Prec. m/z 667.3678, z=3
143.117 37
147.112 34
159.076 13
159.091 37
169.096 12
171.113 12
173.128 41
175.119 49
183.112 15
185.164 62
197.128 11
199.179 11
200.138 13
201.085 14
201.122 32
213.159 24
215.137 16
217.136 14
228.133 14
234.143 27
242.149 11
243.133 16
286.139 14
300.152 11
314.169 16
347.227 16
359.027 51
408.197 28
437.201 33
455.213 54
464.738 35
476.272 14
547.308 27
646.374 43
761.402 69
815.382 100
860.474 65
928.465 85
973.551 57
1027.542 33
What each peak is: 143.117: internal-VA-CO, 147.112: y1, 159.076: b2, 171.113: internal-VA, 173.128: internal-LS-CO, 183.112: internal-LS-H2O, 185.164: internal-IV-CO, 201.085: internal-AE, 201.122: internal-LS, 213.159: internal-IV, 215.137: internal-EL-CO, 234.143: y2, 243.133: internal-EL, 286.139: internal-DVA, 300.152: internal-IE(+57.02), 314.169: internal-VDV, 347.227: y3, 408.197: b7++, 464.738: b8++, 476.272: y4, 547.308: y5, 646.374: y6, 761.402: y7, 815.382: b7, 860.474: y8, 928.465: b8, 973.551: y9, 1027.542: b9
Possible peptides:
- TGNKDIE(+57.02)IVLVDVAELSK (confidence 0.25)
- TGNKD(+57.02)IEIVLVDVAELSK (confidence 0.25)
- (+57.02)-TGNKDIEIVLVDVAELSK (confidence 0.10)
- TGNK(+57.02)DIEIVLVDVAELSK (confidence 0.05)
Neutral mass: 1999.082 Da

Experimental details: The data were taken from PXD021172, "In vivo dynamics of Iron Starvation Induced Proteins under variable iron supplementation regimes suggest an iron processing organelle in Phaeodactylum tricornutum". Organism: Phaeodactylum tricornutum. The sample: material: cells. Protease used: trypsin. MS instrument: Q Exactive Plus.